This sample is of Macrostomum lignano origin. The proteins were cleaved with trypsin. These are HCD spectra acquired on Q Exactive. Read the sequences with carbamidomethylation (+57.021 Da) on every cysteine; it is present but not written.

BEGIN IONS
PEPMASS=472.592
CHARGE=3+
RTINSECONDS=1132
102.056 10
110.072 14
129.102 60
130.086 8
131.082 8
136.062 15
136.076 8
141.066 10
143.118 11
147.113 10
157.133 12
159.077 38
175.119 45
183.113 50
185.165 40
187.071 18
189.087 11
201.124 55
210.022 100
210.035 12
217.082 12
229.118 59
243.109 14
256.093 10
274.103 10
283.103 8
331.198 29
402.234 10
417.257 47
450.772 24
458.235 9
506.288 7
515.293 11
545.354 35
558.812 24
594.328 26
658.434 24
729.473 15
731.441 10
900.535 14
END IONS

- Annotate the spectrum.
  Imm-E at 102.056, internal-AS-CO at 131.082, internal-AS-H2O at 141.066, internal-AS at 159.077, y1 at 175.119, internal-DA at 187.071, internal-SE-CO at 189.087, a2 at 201.124, internal-SE at 217.082, b2 at 229.118, internal-GNA at 243.109, internal-DAS-H2O at 256.093, internal-DAS at 274.103, y4 at 417.257, y9(2+) at 450.772, y10-H2O(2+) at 506.288, y10(2+) at 515.293, y5 at 545.354, y11(2+) at 558.812, y12(2+) at 594.328, y6 at 658.434, y7 at 729.473, y9 at 900.535

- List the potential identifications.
  LDASEGNALKGGKR (confidence 0.99)